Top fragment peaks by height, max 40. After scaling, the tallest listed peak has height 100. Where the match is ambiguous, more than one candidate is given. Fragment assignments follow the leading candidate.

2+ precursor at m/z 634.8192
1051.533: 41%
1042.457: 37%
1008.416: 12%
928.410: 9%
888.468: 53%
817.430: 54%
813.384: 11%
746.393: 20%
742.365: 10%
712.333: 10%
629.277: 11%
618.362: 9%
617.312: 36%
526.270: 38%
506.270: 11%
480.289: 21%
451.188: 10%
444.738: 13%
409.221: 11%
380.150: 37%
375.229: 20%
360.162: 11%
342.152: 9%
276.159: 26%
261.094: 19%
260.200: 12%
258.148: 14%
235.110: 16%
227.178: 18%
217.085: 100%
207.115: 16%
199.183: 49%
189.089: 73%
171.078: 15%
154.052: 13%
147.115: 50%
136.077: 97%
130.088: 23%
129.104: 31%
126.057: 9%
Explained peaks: 147.115 [y1+] | 712.333 [y6+] | 813.384 [y7+] | 928.410 [y8+] | 1042.457 [y9+] | 227.178 [b2+] | 129.104 [y1-H2O+] | 130.088 [y1-NH3+] | 199.183 [a2+] | 380.150 [DTY internal] | 136.077 [Imm-Y]
Rank 1: ILNDTYNSSNK
Certainty: very strong, 99%
PTMs: none
Bonds covered: 5 of 10
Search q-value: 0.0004

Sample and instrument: Experimental condition: material: bacterial cells; medium: meat simulation medium; time: exponential growth phase. Protein cleavage by trypsin. For these measurements the instrument was Q Exactive HF-X and fragmentation was done by HCD.